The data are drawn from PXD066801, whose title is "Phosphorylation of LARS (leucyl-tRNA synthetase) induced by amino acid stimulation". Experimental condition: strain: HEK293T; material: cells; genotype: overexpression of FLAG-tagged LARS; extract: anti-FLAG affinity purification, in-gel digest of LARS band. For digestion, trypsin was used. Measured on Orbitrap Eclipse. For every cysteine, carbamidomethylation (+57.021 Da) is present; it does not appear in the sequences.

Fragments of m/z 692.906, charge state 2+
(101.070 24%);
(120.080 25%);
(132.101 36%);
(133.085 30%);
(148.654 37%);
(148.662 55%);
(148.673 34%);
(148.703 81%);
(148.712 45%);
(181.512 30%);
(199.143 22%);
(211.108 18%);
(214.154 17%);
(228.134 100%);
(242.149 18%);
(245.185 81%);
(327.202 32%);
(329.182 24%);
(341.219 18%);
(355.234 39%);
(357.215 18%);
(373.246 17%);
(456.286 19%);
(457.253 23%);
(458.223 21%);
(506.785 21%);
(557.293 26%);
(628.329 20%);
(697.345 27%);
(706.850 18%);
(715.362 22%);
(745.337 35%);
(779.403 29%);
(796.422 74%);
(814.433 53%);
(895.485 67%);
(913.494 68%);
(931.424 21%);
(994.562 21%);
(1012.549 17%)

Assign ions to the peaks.
y_1 at 132.101 | y_2 at 245.185 | y_3 at 373.246 | b_2 at 228.134 | b_3 at 329.182 | b_4 at 458.223 | b_5 at 557.293 | b_6 at 628.329 | b_7 at 715.362 | b_8 at 814.433 | b_9 at 913.494 | y_3-H2O at 355.234 | b_2-NH3 at 211.108 | b_7-H2O at 697.345 | b_8-H2O at 796.422 | b_9-H2O at 895.485 | b_10-H2O at 994.562 | int(VV) at 199.143 | int(QL-CO) at 214.154 | int(QL) at 242.149 | int(VVQ) at 327.202 | int(VQL) at 341.219 | int(VASV) at 357.215 | imm Q at 101.070

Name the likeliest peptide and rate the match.
1. LNTEVASVVVQLL (confidence 0.99)

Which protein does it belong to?
Insulin receptor substrate 4 (IRS4, O14654), residues 268 to 280.

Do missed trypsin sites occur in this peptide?
Missed cleavages: none.